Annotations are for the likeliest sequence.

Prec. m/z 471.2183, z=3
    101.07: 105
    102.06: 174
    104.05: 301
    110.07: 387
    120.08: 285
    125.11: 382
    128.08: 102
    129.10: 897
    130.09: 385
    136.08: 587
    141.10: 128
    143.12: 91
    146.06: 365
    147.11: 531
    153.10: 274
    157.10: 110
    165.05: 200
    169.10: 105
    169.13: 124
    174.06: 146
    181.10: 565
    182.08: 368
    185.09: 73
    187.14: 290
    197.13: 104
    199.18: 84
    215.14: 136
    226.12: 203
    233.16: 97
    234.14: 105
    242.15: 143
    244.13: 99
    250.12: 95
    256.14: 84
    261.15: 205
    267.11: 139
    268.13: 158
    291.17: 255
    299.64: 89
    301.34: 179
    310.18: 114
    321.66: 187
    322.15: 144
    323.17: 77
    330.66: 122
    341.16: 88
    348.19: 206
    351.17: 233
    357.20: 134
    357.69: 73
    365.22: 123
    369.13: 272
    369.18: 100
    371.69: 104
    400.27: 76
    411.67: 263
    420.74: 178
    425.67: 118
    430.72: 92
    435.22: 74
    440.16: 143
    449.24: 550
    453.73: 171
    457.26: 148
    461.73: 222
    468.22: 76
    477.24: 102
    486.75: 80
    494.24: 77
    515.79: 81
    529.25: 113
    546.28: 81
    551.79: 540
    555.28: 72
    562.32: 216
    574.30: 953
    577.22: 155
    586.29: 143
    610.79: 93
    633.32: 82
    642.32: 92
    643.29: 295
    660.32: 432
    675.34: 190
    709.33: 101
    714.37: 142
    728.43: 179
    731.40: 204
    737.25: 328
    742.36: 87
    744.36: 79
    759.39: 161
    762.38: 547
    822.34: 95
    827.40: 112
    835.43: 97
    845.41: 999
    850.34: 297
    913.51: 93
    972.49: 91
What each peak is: 147.11 y1 +K; 261.15 y2 +N; 348.19 y3 +S; 449.24 y4 +T; 562.32 y5 +I; 835.43 y8 +CGL; 972.49 y9 +H; 486.75 y9++; 555.28 y10++ +H; 174.06 b1 +(ac)-M; 440.16 b3 +EH; 577.22 b4 +H; 737.25 b6 +CG; 369.13 b6++; 850.34 b7 +L; 425.67 b7++; 129.10 y1-H2O; 130.09 y1-NH3; 244.13 y2-NH3; 610.79 y11-H2O++; 146.06 a1; 822.34 a7; 102.06 imm. E; 104.05 imm. M; 110.07 imm. H
Candidate: (ac)-MEHHCGLITSNK
Certainty: 99%
PTMs: acetylation on the N-terminus
Backbone bonds with an ion: 10 of 11
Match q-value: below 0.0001
From protein: von Willebrand factor A domain-containing protein 5A (Vwa5a, Q99KC8)
Location: 1-12
Neutral mass: 1410.633 Da
Order not shown by the fragments: C5-G6

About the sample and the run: This one is from Mus musculus. Cleavage enzyme: trypsin. Measured on Q Exactive HF (HCD).